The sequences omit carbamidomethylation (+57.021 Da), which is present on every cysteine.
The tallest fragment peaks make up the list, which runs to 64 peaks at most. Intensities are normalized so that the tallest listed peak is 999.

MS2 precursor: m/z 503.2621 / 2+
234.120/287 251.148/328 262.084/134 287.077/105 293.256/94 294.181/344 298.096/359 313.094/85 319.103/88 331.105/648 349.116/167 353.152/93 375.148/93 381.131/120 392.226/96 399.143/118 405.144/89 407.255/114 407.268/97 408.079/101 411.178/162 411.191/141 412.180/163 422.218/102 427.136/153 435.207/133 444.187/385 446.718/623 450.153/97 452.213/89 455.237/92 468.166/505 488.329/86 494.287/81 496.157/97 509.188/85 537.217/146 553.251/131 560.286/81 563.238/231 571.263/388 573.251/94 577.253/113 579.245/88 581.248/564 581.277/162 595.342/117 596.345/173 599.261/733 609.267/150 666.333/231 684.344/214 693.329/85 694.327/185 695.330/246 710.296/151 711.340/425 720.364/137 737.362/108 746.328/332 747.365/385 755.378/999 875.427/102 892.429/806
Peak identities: y2 +FK = 294.18, y3 +L = 407.27, y5 +TS = 595.34, y6 +C = 755.38, y7 +H = 892.43, y7++ = 446.72, b2 +LH = 251.15, b3 +C = 411.18, b5 +TS = 599.26, y6-H2O = 737.36, b5-H2O = 581.25, b6-H2O = 694.33, a5 = 571.26, int. CTS-H2O = 331.11, int. CTS = 349.12, int. HCT-H2O = 381.13, int. HCT = 399.14
What it could be:
1. LHCTSLFK (confidence 98%)
Modifications: only the fixed ones; Calculated monoisotopic mass: 1004.5113 Da; Matched intensity: 46%; Bond coverage: 5 of 7; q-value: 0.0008; Observed mass: 1004.510 Da

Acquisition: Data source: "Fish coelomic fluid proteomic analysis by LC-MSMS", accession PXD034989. The study characterises the proteome of rainbow trout coelomic fluid and looks for proteins that explain why salmonid eggs stay viable after ovulation. Coelomic fluid from three salmonid species was compared with ovarian fluid from non-salmonid fishes. Rainbow trout coelomic fluid was also fractionated by gel filtration and anion exchange, and the fractions that preserved egg viability were analysed. Cleaved with trypsin. Data acquired on timsTOF Pro.